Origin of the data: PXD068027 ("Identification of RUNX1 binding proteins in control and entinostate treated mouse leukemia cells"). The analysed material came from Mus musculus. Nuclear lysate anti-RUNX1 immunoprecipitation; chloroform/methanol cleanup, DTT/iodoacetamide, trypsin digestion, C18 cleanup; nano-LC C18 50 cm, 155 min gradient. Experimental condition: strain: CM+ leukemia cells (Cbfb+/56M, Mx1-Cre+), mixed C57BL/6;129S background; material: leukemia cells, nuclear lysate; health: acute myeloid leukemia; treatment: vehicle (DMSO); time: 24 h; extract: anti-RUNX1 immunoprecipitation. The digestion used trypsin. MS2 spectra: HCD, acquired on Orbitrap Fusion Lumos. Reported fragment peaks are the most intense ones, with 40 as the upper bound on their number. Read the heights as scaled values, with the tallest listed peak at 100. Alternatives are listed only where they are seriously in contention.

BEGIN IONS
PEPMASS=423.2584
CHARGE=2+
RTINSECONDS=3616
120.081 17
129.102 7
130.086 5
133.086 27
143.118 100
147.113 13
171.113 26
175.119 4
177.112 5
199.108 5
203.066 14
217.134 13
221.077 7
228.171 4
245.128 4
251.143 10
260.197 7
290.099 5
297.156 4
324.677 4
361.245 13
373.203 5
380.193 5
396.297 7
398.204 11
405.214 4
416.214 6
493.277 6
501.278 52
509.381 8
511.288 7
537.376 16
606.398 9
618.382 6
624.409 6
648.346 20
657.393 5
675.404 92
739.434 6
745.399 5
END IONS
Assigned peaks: 129.10 -> y1-H2O, 130.09 -> y1-NH3, 143.12 -> a2, 147.11 -> y1, 171.11 -> b2, 260.20 -> y2, 361.25 -> y3, 618.38 -> y6, 657.39 -> y7-H2O, 675.40 -> y7
Best candidate: AVGGTVTIK
Confidence in the match: 0.99
Molecular formula: C37H68N10O12; Share of listed intensity explained: 48%; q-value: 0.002; Peptide ends: one end was not made by the enzyme; Residues whose order the peaks leave open: A1-V2, G4-V6